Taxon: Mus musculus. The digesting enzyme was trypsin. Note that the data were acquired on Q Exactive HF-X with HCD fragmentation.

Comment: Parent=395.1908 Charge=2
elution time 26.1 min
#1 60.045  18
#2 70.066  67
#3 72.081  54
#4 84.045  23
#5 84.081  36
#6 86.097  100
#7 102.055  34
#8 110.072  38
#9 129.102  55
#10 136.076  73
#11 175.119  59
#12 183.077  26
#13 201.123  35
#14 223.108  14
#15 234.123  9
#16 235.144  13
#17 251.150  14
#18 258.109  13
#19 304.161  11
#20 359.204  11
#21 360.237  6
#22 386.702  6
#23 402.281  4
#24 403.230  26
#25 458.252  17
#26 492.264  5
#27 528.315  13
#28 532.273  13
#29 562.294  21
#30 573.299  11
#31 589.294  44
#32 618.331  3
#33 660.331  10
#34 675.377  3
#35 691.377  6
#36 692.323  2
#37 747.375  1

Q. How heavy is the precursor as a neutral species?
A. Multiplying (m/z − 1.00728) by 2 gives a neutral mass of 788.367 Da.

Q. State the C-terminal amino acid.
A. Arginine, written R.

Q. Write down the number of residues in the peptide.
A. A total of 7 residues.

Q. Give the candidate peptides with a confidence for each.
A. {"(+42.01)-SAGEVER": 0.99}

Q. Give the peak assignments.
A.
60.045,imm(S)
72.081,imm(V)
84.045,imm(E-18)
102.055,a1
175.119,y1
183.077,b2-18
258.109,b3
304.161,y2
403.230,y3
532.273,y4
589.294,y5
660.331,y6

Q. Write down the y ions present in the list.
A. y1, y2, y3, y4, y5 and y6.